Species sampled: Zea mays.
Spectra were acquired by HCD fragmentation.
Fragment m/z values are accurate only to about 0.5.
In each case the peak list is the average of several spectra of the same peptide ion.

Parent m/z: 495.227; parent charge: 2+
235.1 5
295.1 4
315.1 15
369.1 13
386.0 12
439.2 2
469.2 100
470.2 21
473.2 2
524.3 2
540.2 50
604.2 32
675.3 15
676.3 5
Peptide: [Acetyl]-ANSAAPGGM[Oxidation]R (prob. 0.90)
Elemental formula: C38H64N14O15S; Monoisotopic mass: 988.4396 Da
Fragment matches:
315.1 → b3
369.1 → b4-NH3
386.0 → b4
439.2 → b5-H2O
604.2 → y6
675.3 → y7
676.3 → y7 isotope